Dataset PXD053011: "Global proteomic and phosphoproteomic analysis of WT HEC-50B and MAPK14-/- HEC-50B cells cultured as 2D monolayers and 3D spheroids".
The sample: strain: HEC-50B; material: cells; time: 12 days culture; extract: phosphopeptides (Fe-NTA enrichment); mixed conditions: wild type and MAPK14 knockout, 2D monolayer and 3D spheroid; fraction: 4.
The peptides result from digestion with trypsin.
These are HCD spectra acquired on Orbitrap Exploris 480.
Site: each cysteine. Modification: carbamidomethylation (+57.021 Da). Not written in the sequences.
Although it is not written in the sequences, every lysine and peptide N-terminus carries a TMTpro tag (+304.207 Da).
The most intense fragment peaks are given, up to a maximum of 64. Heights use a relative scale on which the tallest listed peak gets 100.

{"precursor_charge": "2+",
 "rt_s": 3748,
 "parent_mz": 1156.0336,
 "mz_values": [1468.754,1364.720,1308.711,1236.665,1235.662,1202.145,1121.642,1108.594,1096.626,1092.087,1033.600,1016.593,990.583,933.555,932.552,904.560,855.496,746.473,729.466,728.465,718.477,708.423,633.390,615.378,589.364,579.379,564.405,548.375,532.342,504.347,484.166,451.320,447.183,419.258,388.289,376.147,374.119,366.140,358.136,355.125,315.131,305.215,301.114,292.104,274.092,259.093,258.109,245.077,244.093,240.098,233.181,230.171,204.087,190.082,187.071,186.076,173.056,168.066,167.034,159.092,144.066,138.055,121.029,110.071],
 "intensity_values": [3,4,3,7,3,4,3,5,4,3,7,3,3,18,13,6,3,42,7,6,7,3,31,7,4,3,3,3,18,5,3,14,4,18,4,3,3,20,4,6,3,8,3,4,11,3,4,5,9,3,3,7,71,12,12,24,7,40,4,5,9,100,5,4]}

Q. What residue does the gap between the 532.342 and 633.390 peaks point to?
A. The residue mass of threonine (T) is 101.048, which matches the gap of 101.048.

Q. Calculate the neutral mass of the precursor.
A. 2310.053 Da, which is the difference m/z − 1.00728 multiplied by 2.

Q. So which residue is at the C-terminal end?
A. Asparagine, i.e. N.

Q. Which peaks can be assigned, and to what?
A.
* 159.09 = immonium W
* 173.06 = y2-NH3
* 190.08 = y2
* 240.10 = int. EAG-H2O
* 244.09 = int. GEG
* 258.11 = int. EAG
* 301.11 = y3-H2O
* 305.22 = cleaved tag
* 315.13 = int. AGEG
* 358.14 = y4-H2O
* 374.12 = int. DEE
* 376.15 = y4
* 419.26 = b1
* 447.18 = y5
* 504.35 = a2
* 532.34 = b2
* 615.38 = b3-H2O
* 633.39 = b3
* 718.48 = a4
* 728.47 = b4-H2O
* 746.47 = b4
* 904.56 = a5
* 932.55 = b5
* 1033.60 = b6
* 1235.66 = b8

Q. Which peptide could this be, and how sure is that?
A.
  NLTLWTSDQQDEEAGEGN - 0.99